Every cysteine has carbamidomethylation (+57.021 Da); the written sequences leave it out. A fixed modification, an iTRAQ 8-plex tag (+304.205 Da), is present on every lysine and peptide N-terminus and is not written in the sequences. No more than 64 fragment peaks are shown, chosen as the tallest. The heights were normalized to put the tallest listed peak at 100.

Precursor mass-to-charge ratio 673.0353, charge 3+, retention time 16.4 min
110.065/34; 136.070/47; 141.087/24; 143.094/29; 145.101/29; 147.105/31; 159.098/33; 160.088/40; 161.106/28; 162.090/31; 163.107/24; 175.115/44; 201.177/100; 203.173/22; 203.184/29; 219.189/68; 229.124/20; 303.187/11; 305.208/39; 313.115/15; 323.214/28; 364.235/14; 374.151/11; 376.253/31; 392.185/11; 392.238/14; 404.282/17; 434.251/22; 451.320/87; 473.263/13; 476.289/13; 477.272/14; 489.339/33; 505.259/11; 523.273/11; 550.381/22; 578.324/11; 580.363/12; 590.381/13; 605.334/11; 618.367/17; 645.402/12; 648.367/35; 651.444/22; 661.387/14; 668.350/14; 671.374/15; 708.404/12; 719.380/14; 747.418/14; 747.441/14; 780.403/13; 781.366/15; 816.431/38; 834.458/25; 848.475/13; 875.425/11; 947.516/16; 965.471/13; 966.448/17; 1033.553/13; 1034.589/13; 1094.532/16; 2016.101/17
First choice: AIEESMEGSGATVK
Confidence: 0.99
Modifications: only the fixed ones; Molecular formula: C71[13C]14H145N21[15N]2O30S; Theoretical neutral mass: 2016.0659 Da; Precursor mass error: +9.0 ppm; Bond coverage: 9 of 13
Peak identities:
110.065/34 ?; 136.070/47 ?; 141.087/24 ?; 143.094/29 ?; 145.101/29 ?; 147.105/31 ?; 159.098/33 ?; 160.088/40 ?; 161.106/28 ?; 162.090/31 ?; 163.107/24 ?; 175.115/44 ?; 201.177/100 ?; 203.173/22 ?; 203.184/29 ?; 219.189/68 ?; 229.124/20 ?; 303.187/11 ?; 305.208/39 ?; 313.115/15 ?; 323.214/28 ?; 364.235/14 ?; 374.151/11 ?; 376.253/31 b1; 392.185/11 ?; 392.238/14 ?; 404.282/17 ?; 434.251/22 ?; 451.320/87 y1; 473.263/13 ?; 476.289/13 ?; 477.272/14 ?; 489.339/33 b2; 505.259/11 ?; 523.273/11 ?; 550.381/22 y2; 578.324/11 ?; 580.363/12 ?; 590.381/13 a3; 605.334/11 ?; 618.367/17 b3; 645.402/12 ?; 648.367/35 ?; 651.444/22 y3; 661.387/14 ?; 668.350/14 ?; 671.374/15 ?; 708.404/12 ?; 719.380/14 ?; 747.418/14 b4; 747.441/14 ?; 780.403/13 ?; 781.366/15 ?; 816.431/38 b5-H2O; 834.458/25 b5; 848.475/13 ?; 875.425/11 ?; 947.516/16 ?; 965.471/13 ?; 966.448/17 ?; 1033.553/13 ?; 1034.589/13 y8-H2O; 1094.532/16 b7; 2016.101/17 ?

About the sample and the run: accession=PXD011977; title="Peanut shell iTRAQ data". The biological source of the sample is Arachis hypogaea. Experimental condition: run type: fraction series; material: shell; extract: high-pH reversed-phase peptide fraction; itraq channels: mixed treatment conditions. Protein digestion was performed with trypsin. Analysis was carried out on TripleTOF 5600.